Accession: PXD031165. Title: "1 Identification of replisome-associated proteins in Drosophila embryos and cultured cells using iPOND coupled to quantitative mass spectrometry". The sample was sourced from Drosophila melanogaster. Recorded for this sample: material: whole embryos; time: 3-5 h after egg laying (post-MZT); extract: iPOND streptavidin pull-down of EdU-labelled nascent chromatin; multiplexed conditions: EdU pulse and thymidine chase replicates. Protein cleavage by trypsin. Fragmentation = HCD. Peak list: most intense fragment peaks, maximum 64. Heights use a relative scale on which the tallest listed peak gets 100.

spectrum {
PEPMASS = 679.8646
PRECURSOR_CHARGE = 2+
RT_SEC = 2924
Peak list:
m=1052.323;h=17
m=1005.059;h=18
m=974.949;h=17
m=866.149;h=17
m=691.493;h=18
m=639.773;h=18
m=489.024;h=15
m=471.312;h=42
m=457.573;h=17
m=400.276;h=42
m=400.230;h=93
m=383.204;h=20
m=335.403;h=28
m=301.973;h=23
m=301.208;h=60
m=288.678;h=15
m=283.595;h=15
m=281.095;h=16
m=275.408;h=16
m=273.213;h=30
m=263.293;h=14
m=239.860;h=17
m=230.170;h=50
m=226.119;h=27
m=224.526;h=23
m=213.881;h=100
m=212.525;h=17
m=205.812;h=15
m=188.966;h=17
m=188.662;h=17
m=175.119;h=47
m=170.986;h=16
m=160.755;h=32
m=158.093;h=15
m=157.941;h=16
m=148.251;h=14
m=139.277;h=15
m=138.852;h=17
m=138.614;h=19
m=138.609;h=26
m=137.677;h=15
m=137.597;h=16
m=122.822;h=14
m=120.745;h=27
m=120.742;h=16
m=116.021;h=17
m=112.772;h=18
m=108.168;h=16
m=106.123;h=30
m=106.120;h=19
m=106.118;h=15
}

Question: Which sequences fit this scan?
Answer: [TMT6plex]-AVAATSNDPQR (95%)

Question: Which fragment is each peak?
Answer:
* 158.093 = y_1-NH3
* 175.119 = y_1
* 230.170 = whole tag
* 273.213 = a_1
* 301.208 = b_1
* 383.204 = y_3-NH3
* 400.230 = y_3
* 400.276 = b_2
* 471.312 = b_3